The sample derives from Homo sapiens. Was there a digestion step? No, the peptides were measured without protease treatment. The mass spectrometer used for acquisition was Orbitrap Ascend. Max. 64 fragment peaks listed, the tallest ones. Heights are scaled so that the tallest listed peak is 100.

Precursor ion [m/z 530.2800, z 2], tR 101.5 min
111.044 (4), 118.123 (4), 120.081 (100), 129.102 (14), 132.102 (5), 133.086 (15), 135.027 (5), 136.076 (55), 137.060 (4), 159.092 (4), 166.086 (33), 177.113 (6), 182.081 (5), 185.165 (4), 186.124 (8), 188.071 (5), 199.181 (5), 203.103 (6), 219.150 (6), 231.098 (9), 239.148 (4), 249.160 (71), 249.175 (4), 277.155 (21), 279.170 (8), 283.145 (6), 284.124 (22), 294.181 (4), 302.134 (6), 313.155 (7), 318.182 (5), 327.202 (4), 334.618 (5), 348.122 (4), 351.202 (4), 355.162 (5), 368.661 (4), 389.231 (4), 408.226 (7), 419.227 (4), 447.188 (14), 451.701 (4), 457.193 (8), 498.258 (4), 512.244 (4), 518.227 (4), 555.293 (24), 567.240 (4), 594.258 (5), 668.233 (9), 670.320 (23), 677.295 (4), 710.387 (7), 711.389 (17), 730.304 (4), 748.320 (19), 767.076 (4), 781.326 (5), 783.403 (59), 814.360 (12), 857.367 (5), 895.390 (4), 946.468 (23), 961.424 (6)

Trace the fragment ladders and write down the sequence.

A precursor at m/z 530.2800 with charge 2+ means a neutral mass of 1058.545 Da.

From the C-terminus, the y series, with water plus one proton (19.018) as its origin:
y1 166.086: +147.068 = F
y2 294.181: +128.095 = K
y3 351.202: +57.021 = G
y4 408.226: +57.024 = G
y5 555.293: +147.067 = F
y6 670.320: +115.027 = D
y7 783.403: +113.083 = L/I
y8 946.468: +163.065 = Y
What is left from the last y ion to MH+: 113.08 = L/I

Matched peptide: LYIDFGGKF. Calculated mass: 1058.544 Da. The ladders do not distinguish L from I.

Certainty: 99%
Fragment annotation: 166.09 (y1) | 294.18 (y2) | 351.20 (y3) | 408.23 (y4) | 555.29 (y5) | 670.32 (y6) | 783.40 (y7) | 946.47 (y8) | 277.16 (b2) | 249.16 (a2) | 186.12 (int. GK) | 120.08 (imm(F)) | 136.08 (imm(Y))